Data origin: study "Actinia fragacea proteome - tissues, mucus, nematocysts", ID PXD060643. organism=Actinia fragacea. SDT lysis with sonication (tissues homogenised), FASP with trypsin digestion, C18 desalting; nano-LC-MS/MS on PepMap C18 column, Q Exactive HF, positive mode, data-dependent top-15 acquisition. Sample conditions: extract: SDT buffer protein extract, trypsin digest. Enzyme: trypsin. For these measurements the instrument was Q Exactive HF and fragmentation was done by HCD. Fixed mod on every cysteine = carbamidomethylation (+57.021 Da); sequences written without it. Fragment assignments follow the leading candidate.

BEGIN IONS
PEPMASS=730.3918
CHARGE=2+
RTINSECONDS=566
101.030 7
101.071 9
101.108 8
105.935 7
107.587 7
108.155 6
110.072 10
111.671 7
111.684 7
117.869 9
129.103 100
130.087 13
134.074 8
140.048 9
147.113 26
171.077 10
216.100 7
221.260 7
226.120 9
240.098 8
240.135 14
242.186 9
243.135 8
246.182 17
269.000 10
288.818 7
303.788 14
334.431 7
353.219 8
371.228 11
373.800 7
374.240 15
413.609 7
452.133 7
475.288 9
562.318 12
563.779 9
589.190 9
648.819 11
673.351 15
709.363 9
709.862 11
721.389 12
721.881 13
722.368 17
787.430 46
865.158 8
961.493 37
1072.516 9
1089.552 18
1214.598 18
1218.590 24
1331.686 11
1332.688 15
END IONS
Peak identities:
  101.071 imm(Q)
  101.108 a1
  129.103 y1-H2O
  130.087 y1-NH3
  147.113 y1
  216.100 internal QS
  226.120 internal PQ
  242.186 b2
  243.135 internal LE
  246.182 y2
  353.219 b3-H2O
  371.228 b3
  374.240 y4
  475.288 y5
  562.318 y6
  563.779 b11-NH3++
  648.819 b13-NH3++
  673.351 b6
  721.389 prec-H2O++
  721.881 prec-NH3++
  787.430 y8
  961.493 y10
  1072.516 y11-NH3
  1089.552 y11
  1214.598 b12
  1218.590 y12
  1331.686 y13
  1332.688 y13 isotope
Best candidate: KLEQSSPQSTGAVK (prob. 99%)
Mods: none | Formula: C61H106N18O23 | Calculated monoisotopic mass: 1458.7678 Da | Precursor mass error: +0.8 ppm | Cleavages seen: 10 of 13 | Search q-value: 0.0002 | Source protein: Ras-related protein Rab-8A-like (LOC116300906, A0A6P8IGA4) | Residues: 176-189 | Residues the ladder does not order: P7-Q8, G11-A12